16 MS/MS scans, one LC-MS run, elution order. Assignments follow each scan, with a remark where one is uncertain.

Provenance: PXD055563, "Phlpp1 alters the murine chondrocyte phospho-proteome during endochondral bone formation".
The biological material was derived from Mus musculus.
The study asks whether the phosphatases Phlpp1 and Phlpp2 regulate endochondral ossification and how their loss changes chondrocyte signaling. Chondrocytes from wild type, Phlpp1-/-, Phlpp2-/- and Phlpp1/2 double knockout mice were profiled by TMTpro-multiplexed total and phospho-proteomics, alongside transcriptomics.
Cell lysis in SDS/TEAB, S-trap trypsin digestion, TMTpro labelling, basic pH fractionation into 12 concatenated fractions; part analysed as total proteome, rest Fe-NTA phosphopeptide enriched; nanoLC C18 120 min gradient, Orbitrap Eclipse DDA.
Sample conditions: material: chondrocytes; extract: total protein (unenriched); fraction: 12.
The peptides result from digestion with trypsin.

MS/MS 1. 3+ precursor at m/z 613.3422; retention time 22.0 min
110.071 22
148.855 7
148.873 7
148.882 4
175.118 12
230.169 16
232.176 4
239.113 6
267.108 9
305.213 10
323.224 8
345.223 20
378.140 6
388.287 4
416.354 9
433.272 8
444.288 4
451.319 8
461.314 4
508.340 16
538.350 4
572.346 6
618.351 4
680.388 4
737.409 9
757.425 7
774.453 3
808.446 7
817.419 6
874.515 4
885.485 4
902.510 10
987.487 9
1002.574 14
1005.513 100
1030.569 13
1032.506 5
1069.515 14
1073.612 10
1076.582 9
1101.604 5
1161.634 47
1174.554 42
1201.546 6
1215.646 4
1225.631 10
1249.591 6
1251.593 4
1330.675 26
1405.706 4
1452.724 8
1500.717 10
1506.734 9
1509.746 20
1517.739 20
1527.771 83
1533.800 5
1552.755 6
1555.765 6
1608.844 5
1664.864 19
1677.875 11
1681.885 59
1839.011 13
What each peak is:
y1 451.32
y2 508.34
y4 680.39
y5 737.41
y6 808.45
b1 461.31
b4 774.45
b5 902.51
b6 1030.57
b7 1101.60
b9 1215.65
b10 1330.68
b2-17 572.35
b4-17 757.43
b5-17 885.49
a5 874.52
a6 1002.57
a7 1073.61
whole tag 305.21
Leading candidate: [TMTpro]-RQGQQQAGGDGK[TMTpro]
Conf.: good
Molecular formula: C63[13C]14H130N22[15N]4O25 | Precursor error: -0.2 ppm | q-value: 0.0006

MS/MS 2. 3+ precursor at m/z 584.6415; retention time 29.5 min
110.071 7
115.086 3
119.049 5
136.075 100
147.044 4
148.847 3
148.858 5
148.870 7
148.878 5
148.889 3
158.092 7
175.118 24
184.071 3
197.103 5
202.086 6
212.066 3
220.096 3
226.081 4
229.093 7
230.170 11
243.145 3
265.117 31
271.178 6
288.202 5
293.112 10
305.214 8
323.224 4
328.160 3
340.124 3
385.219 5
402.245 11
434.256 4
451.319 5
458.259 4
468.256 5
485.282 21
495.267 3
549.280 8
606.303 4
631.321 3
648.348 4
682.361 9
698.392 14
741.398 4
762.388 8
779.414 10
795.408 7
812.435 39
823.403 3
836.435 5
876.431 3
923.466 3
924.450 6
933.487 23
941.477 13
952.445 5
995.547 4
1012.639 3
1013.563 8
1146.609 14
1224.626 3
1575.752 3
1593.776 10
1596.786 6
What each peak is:
y1 175.12
y7 682.36
y8 779.41
y9 836.44
y10 933.49
y12 1146.61
y13^2+ 631.32
b3 606.30
b10 1224.63
y1-17 158.09
y8-17 762.39
whole tag 305.21
Leading candidate: [TMTpro]-GEDGRPGPPGPQGAR
Conf.: firm
Molecular formula: C67[13C]7H119N23[15N]2O24 | Precursor error: -0.5 ppm | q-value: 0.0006

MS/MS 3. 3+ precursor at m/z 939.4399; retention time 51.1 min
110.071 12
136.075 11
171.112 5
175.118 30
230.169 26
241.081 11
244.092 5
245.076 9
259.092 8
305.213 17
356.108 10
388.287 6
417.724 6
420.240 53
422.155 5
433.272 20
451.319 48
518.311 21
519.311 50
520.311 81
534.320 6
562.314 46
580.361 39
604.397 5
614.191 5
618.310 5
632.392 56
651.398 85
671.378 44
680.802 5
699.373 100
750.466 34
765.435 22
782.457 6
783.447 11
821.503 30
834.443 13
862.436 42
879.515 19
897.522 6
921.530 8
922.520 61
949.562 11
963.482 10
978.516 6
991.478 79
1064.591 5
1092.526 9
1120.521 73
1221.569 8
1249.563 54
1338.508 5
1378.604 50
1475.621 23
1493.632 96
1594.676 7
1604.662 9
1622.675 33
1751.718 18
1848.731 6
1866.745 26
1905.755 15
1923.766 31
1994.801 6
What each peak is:
y1 451.32
y2 580.36
y3 651.40
y4 750.47
y5 821.50
y7 949.56
y8 1064.59
b1 433.27
b2 562.31
b3 699.37
b4 862.44
b5 991.48
b6 1120.52
b7 1249.56
b8 1378.60
b9 1493.63
b10 1622.68
b11 1751.72
b12 1866.75
b13 1923.77
b14 1994.80
b8-18^2+ 680.80
b9-18 1475.62
b10-18 1604.66
b12-18 1848.73
b13-18 1905.76
a2 534.32
a3 671.38
a4 834.44
a5 963.48
a6 1092.53
a7 1221.57
a10 1594.68
internal AV 171.11
internal EE-18 241.08
internal DGA 244.09
internal ED 245.08
internal EE 259.09
internal YEE 422.16
imm(H) 110.07
imm(Y) 136.08
whole tag 305.21
Leading candidate: [TMTpro]-QEHYEEEEDEEDGAAVAEK[TMTpro] selected as M+1
Conf.: firm
Molecular formula: C106[13C]14H181N25[15N]4O48 | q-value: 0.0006

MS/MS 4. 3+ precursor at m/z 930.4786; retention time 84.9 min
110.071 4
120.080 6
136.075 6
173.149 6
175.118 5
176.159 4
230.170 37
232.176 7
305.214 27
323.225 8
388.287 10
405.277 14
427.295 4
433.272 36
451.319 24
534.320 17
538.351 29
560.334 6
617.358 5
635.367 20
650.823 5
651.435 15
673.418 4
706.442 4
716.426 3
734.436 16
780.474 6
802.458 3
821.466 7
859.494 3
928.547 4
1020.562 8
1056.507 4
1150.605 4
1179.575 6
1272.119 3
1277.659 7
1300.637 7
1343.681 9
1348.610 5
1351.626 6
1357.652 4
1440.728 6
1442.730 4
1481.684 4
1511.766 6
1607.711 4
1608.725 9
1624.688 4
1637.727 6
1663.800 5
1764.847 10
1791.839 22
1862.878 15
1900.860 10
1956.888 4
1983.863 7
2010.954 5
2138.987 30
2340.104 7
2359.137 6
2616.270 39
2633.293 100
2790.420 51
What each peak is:
y1 451.32
y2 538.35
y3 651.44
y4 780.47
y8 1277.66
y9 1440.73
y10 1511.77
b1 433.27
b2 534.32
b3 635.37
b4 734.44
b5 821.47
b8 1150.61
b13 1791.84
b14 1862.88
b16 2138.99
b3-18 617.36
b4-18 716.43
a1 405.28
a4 706.44
imm(F) 120.08
imm(Y) 136.08
whole tag 305.21
Leading candidate: [TMTpro]-QTTVSNSQQAYQEAFEISK[TMTpro] + a sodium ion in place of a proton (+21.982 Da) (site open)
Conf.: good

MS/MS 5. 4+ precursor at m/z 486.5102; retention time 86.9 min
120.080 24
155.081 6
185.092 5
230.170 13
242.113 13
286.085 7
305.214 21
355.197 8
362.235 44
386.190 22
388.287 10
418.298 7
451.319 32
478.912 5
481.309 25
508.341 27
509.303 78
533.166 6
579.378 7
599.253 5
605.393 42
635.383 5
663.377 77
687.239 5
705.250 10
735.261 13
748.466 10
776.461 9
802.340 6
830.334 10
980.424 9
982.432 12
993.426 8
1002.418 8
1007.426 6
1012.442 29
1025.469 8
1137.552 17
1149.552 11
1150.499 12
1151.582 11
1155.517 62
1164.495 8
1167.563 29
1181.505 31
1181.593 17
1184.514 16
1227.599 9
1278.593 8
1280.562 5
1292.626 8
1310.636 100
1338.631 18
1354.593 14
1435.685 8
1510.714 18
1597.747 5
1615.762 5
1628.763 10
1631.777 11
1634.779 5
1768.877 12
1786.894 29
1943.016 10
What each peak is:
y1 451.32
y2 508.34
y3 605.39
y9 1167.56
b1 362.24
b2 509.30
b4 663.38
b5 776.46
b11 1338.63
b12 1435.69
y9-18 1149.55
a2 481.31
a4 635.38
a5 748.47
a11 1310.64
prec 1943.02
internal GPS 242.11
imm(F) 120.08
whole tag 305.21
Leading candidate: [TMTpro]-GFPGLPGPSGEPGK[TMTpro] with a calcium ion in place of two protons (+37.947 Da) (unlocalised)
Conf.: good

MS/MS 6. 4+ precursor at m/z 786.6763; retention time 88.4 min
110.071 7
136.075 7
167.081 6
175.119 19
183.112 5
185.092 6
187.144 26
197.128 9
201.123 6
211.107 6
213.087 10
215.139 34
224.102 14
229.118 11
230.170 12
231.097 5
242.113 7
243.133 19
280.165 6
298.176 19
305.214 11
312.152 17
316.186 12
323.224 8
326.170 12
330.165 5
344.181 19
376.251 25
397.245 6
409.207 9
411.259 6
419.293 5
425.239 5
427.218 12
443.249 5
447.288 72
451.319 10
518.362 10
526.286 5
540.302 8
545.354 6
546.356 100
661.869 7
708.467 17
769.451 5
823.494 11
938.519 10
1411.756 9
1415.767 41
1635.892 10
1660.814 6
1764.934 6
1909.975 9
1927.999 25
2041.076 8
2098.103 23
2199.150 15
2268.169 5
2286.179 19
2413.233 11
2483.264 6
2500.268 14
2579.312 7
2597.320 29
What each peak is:
y1 175.12
y3 708.47
y4 823.49
y5 938.52
y8^2+ 661.87
y11 1635.89
y12 1764.93
y13 1928.00
y14 2041.08
y15 2098.10
y16 2199.15
y17 2286.18
b1 376.25
b2 447.29
b3 546.36
y13-18 1909.98
y17-18 2268.17
y20-18 2483.26
b6-18 769.45
a2 419.29
a3 518.36
internal PS-18 167.08
internal PS 185.09
internal VP 197.13
internal LE-28 215.14
internal PSG-18 224.10
internal PSG 242.11
internal LE 243.13
imm(Y) 136.08
whole tag 305.21
Leading candidate: [TMTpro]-AAVPSGASTGIYEALELRDN[Deamidated]DK[TMTpro]TR
Conf.: firm
Molecular formula: C123[13C]14H225N33[15N]4O46 | Precursor error: +0.2 ppm | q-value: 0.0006

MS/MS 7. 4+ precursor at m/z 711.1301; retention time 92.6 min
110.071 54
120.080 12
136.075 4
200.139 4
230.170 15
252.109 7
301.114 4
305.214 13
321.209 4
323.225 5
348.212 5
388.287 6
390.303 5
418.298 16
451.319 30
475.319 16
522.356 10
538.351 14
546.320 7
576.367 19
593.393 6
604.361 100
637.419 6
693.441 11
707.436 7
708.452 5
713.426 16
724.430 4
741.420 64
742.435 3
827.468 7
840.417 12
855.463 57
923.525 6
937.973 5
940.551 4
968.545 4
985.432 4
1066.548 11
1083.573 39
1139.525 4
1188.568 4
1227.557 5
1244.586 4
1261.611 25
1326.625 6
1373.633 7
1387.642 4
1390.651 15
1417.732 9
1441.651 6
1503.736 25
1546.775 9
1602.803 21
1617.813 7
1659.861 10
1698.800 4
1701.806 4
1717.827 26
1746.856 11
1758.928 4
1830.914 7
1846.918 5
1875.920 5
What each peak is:
y1 451.32
y2 522.36
y3 593.39
y4 707.44
y11 1546.78
y12 1659.86
y13 1758.93
b1 418.30
b2 475.32
b3 604.36
b4 741.42
b5 855.46
b6 968.55
b7 1083.57
b12 1617.81
b13 1746.86
b7-17 1066.55
a1 390.30
a3 576.37
a4 713.43
a5 827.47
a6 940.55
internal HN 252.11
internal GNE 301.11
imm(H) 110.07
imm(F) 120.08
whole tag 305.21
Leading candidate: [TMTpro]-LGEHNIDVLEGNEQFINAAK[TMTpro] with a sodium ion in place of a proton (+21.982 Da) (unlocalised)
Conf.: good

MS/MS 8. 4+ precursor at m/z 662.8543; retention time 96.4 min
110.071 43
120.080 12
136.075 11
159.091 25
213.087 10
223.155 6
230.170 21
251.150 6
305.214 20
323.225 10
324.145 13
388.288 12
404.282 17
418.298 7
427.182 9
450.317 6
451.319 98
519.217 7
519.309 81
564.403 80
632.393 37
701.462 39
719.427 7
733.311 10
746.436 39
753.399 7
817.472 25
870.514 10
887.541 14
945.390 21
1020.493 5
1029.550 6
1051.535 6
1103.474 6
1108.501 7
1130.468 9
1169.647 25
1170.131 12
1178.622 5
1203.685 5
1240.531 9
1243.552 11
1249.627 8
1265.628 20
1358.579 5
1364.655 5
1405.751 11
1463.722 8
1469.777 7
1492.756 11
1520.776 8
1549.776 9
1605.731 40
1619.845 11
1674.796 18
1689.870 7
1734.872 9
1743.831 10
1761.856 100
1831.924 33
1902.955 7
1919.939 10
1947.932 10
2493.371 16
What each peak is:
y1 451.32
y2 564.40
y3 701.46
y4 887.54
y10 1520.78
y11 1619.85
y12 1734.87
y13 1831.92
y14 1902.96
b1 404.28
b2 519.31
b3 632.39
b4 746.44
b5 817.47
b7 1029.55
b9 1265.63
b11 1492.76
b12 1549.78
b14 1761.86
b15 1947.93
y4-17 870.51
b14-18 1743.83
a15 1919.94
internal PD 213.09
internal HL-28 223.16
internal HL 251.15
internal WH 324.15
imm(H) 110.07
imm(W) 159.09
whole tag 305.21
Leading candidate: [TMTpro]-VDINAPDVDVQGPDWHLK[TMTpro] with a sodium ion in place of a proton (+21.982 Da) (unlocalised)
Conf.: good

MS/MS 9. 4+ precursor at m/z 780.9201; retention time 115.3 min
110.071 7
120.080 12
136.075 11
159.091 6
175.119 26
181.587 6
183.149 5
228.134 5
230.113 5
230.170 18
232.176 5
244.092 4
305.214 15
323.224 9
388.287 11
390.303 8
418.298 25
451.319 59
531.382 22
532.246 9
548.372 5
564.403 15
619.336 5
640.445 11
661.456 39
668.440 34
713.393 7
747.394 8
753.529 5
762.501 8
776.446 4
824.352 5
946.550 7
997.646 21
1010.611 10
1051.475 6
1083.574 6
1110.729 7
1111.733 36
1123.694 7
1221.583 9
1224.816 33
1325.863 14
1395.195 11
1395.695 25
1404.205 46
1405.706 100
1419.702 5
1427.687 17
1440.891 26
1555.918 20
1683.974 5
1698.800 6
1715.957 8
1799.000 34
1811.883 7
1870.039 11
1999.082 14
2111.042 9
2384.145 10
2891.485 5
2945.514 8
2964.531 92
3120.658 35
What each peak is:
y1 175.12
y4 532.25
y6 824.35
y8 1051.48
y10 1221.58
y12 1405.71
y15 1698.80
y16 1811.88
y18 2111.04
y21 2384.15
b4 1010.61
b5 1123.69
b10 1715.96
prec 3120.66
imm(Y) 136.08
imm(W) 159.09
whole tag 305.21
Leading candidate: [TMTpro]-K[TMTpro]GSELWLGVDALGLNIYEQNDR plus a sodium ion in place of a proton (+21.982 Da), site not determined
Conf.: good

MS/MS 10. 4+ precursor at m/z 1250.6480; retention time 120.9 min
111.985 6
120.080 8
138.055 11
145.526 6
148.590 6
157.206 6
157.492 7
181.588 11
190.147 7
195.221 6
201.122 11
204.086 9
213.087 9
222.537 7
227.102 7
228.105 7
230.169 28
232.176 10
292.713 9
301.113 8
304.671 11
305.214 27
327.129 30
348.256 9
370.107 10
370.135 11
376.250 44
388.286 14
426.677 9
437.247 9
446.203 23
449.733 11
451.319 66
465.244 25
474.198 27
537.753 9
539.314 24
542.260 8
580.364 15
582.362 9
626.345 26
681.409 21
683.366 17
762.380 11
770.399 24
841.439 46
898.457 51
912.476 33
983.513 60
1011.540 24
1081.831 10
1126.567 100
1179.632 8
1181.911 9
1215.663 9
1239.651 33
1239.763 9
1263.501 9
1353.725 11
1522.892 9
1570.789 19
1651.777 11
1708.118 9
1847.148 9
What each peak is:
y1 451.32
y2 580.36
y3 681.41
y4 841.44
y5 912.48
y6 983.51
b1 376.25
b2 539.31
b3 626.35
b4 683.37
b5 770.40
b6 898.46
b7 1011.54
b8 1126.57
b9 1239.65
a1 348.26
internal LS 201.12
internal PD 213.09
internal DQG 301.11
imm(F) 120.08
whole tag 305.21
Leading candidate: [TMTpro]-AYSGSQIDILIDQGK[TMTpro]DDEFLSNGQLLPDN[Deamidated]FIAAC[Carbamidomethyl]TEK[TMTpro]
Conf.: tentative
Next best: [TMTpro]-AYSGSQIDILIDQGK[TMTpro]DDEFLSN[Deamidated]GQLLPDNFIAAC[Carbamidomethyl]TEK[TMTpro], speculative

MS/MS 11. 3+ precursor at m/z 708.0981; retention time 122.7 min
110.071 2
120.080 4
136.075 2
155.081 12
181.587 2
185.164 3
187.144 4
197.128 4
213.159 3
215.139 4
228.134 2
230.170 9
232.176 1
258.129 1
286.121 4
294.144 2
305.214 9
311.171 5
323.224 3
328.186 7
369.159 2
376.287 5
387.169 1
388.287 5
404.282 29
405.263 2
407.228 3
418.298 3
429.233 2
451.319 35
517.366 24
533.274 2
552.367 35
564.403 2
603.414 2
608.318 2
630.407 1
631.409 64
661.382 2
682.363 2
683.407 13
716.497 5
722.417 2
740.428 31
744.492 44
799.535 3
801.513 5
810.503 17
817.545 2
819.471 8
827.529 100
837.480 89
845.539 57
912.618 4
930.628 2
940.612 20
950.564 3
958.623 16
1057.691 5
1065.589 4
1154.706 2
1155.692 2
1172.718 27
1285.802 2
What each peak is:
y1 451.32
y2 552.37
y3 683.41
y4 740.43
y5 837.48
y6 950.56
y7 1065.59
b1 404.28
b2 517.37
b3 631.41
b4 744.49
b5 845.54
b6 958.62
b7 1057.69
b8 1172.72
b9 1285.80
y4-18 722.42
y5-18 819.47
b5-18 827.53
b6-18 940.61
b8-18 1154.71
b8-17 1155.69
a1 376.29
a3 603.41
a4 716.50
a5 817.55
a6 930.63
internal PG 155.08
internal LV-28 185.16
internal LT-28 187.14
internal LT-18 197.13
internal LV 213.16
internal LT 215.14
internal LN 228.13
internal PGM 286.12
internal LVD 328.19
internal PGMT 387.17
internal TLVD 429.23
whole tag 305.21
Leading candidate: [TMTpro]-VLNLTLVDLPGMTK[TMTpro]
Conf.: firm
Molecular formula: C84[13C]14H170N18[15N]4O26S | Precursor error: -0.2 ppm | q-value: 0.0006

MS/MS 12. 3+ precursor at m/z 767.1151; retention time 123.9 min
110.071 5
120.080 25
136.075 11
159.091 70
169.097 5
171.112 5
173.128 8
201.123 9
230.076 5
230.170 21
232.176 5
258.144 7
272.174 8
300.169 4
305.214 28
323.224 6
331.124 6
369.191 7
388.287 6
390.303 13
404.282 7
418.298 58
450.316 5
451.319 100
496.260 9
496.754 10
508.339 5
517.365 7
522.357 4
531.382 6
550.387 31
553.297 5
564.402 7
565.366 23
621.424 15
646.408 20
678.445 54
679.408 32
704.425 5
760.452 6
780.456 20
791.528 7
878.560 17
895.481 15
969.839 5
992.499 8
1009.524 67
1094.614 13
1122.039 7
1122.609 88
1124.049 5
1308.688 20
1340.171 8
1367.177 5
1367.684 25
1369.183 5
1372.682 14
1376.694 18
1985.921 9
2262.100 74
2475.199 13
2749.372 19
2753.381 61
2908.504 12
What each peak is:
y1 451.32
y2 550.39
y3 621.42
y4 678.45
y5 791.53
y6 878.56
b1 418.30
b2 565.37
b3 679.41
b4 780.46
b5 895.48
b6 1009.52
b7 1122.61
b8 1308.69
b6-17 992.50
a1 390.30
a7 1094.61
internal LG 171.11
internal IS-28 173.13
internal IS 201.12
internal N[Deamidated]N 230.08
internal SLG 258.14
internal LW-28 272.17
internal LW 300.17
internal NTN[Deamidated] 331.12
imm(F) 120.08
imm(W) 159.09
whole tag 305.21
Leading candidate: [TMTpro]-IFNTN[Deamidated]NLWISLGAVK[TMTpro]
Conf.: good
Molecular formula: C95[13C]14H173N21[15N]4O28 | Precursor error: +0.1 ppm | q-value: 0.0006

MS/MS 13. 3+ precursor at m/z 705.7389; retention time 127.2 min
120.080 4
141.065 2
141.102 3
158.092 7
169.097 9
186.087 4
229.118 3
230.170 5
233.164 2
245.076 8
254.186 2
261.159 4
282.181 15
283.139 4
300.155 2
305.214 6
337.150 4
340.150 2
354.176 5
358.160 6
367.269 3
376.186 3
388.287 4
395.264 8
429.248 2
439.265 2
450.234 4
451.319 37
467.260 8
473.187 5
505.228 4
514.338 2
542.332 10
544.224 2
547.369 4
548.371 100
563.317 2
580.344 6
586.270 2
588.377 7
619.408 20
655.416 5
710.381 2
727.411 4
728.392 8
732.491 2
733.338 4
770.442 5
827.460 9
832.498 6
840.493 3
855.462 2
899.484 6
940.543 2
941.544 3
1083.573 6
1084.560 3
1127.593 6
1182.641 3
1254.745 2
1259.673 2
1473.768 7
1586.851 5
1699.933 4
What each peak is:
y1 451.32
y2 548.37
y3 619.41
y4 732.49
b2 186.09
b3 283.14
b4 354.18
b5 467.26
b6 580.34
b7 727.41
b8 840.49
b10 1084.56
b4-17 337.15
b5-17 450.23
b6-17 563.32
b7-17 710.38
a2 158.09
a5 439.27
internal AP-28 141.10
internal AP 169.10
internal ID 229.12
internal IF-28 233.16
internal DE 245.08
internal IF 261.16
internal PAI 282.18
internal LDA 300.16
internal IDE-18 340.15
internal IDE 358.16
internal FID 376.19
internal PAII 395.26
internal DELD 473.19
internal FIDE 505.23
internal PAIIF 542.33
internal PAIIFI 655.42
imm(F) 120.08
whole tag 305.21
Leading candidate: NAPAIIFIDELDAIAPK[TMTpro]
Conf.: firm
Molecular formula: C92[13C]7H160N20[15N]2O28 | Precursor error: +0.0 ppm | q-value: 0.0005

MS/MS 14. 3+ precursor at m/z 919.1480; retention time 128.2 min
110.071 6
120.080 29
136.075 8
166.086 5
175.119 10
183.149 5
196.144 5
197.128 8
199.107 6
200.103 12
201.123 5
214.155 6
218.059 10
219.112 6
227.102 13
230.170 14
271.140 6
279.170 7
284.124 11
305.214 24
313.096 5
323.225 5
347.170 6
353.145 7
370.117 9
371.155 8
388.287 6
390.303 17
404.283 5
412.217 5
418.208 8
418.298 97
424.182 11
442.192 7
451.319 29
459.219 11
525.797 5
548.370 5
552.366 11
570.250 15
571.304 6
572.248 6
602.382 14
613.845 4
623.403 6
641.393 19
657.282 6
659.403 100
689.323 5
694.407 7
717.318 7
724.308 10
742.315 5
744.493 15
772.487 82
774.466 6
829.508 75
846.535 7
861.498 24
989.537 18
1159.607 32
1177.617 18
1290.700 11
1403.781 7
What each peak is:
y1 166.09
y2 279.17
b1 418.30
b3 602.38
b4 659.40
b5 772.49
b6 829.51
b7 989.54
b9 1177.62
b10 1290.70
b11 1403.78
b4-18 641.39
b9-18 1159.61
a1 390.30
a5 744.49
internal PE-28 199.11
internal AQ 200.10
internal LS 201.12
internal GC[Carbamidomethyl] 218.06
internal FA 219.11
internal PE 227.10
internal AAQ 271.14
internal PEG 284.12
internal AQF 347.17
internal SPEG 371.16
internal PSGIG 412.22
internal AQFA 418.21
internal PEGSA 442.19
internal PEGSAQ 570.25
internal PSGIGC[Carbamidomethyl] 572.25
imm(F) 120.08
whole tag 305.21
Leading candidate: [TMTpro]-LPSGIGC[Carbamidomethyl]STILSPEGSAQFAAQIF
Conf.: good
Molecular formula: C117[13C]7H196N28[15N]2O38S | Precursor error: -0.0 ppm | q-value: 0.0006

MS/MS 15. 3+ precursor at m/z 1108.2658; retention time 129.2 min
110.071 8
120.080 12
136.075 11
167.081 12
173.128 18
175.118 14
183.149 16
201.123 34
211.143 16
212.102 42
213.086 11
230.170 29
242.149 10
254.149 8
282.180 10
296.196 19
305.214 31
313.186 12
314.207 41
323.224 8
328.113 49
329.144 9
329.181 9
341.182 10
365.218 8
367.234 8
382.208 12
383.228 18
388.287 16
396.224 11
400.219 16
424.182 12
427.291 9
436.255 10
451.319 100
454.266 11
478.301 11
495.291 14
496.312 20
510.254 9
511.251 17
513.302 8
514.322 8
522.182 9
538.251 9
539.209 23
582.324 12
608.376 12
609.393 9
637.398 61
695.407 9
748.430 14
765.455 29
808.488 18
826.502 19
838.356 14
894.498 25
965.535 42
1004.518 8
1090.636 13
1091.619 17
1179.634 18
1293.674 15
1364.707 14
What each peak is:
y1 451.32
y2 637.40
y3 765.46
y3^2+ 383.23
y4 894.50
y5 965.54
y7 1179.63
y8 1293.67
y9 1364.71
b2 201.12
b3 314.21
b4 427.29
b5 514.32
b8 826.50
y3-17 748.43
b3-18 296.20
b5-18 496.31
b6-18 609.39
b8-18 808.49
a2 173.13
internal PL-28 183.15
internal PL 211.14
internal PN 212.10
internal PD 213.09
internal IQ 242.15
internal PLA 282.18
internal IQA 313.19
internal PDD 328.11
internal NDV 329.14
internal SIQ 329.18
internal PLAN 396.22
internal SIQA 400.22
internal PNPD 424.18
internal PLAND 511.25
internal PDDPL 538.25
internal PNPDD 539.21
whole tag 305.21
Leading candidate: TVLLSIQALLSAPNPDDPLANDVAEQWK[TMTpro]
Conf.: good
Molecular formula: C143[13C]7H241N35[15N]2O47 | Precursor error: -0.8 ppm | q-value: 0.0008

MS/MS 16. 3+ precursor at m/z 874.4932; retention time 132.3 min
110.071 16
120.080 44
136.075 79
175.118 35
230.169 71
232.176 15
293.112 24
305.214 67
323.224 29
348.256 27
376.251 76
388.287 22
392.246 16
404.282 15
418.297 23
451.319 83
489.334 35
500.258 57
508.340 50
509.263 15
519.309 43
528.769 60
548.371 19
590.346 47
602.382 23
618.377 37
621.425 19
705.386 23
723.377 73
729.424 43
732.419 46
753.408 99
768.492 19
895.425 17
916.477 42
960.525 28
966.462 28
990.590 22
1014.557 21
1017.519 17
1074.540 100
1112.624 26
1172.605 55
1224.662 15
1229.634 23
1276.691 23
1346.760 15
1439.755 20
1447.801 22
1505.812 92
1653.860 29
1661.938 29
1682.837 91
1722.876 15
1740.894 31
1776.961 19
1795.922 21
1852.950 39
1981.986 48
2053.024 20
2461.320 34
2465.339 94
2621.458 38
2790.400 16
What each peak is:
y1 451.32
y2 508.34
y3 621.43
y4 768.49
y9 1346.76
y10 1447.80
y12 1661.94
y13 1776.96
b1 376.25
b2 489.33
b3 618.38
b4 732.42
b6 960.53
b12 1653.86
b13 1740.89
b13-18 1722.88
a1 348.26
prec 2621.46
imm(F) 120.08
whole tag 305.21
Leading candidate: [TMTpro]-AIENIDTLTNLESLFLGK[TMTpro] plus a sodium ion in place of a proton (+21.982 Da), site not determined
Conf.: good